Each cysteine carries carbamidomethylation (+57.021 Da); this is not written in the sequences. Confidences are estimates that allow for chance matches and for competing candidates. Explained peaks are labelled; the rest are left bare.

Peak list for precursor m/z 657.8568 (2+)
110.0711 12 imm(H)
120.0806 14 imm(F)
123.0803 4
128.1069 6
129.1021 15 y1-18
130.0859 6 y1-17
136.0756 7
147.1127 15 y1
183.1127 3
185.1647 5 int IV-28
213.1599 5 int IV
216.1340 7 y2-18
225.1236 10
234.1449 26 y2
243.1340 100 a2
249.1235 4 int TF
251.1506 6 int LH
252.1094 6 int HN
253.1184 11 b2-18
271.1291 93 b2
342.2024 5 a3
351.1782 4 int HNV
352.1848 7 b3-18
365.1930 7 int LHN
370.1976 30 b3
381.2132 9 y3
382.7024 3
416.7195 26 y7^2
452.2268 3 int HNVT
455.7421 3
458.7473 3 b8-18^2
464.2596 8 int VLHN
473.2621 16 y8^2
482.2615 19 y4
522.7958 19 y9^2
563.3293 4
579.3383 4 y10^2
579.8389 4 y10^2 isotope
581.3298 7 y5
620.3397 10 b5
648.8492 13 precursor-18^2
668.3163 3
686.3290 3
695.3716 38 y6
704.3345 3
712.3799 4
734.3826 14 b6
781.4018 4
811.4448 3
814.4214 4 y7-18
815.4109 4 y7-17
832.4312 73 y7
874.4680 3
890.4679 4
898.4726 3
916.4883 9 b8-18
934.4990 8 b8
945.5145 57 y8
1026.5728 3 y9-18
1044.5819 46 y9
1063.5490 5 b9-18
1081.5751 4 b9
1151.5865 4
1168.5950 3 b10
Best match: (ac)-DIVLHNVTFSK
Probability: 75%
Runners-up: none close
Precursor neutral mass: 1313.699 Da

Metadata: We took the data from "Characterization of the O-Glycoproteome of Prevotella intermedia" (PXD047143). The sample was taken from Prevotella intermedia ATCC 25611 = DSM 20706. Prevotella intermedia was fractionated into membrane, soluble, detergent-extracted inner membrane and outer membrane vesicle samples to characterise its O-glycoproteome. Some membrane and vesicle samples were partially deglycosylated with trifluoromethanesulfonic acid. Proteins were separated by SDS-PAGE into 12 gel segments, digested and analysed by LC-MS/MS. Proteolysis was carried out with trypsin. The measurements were made on Orbitrap Fusion Lumos.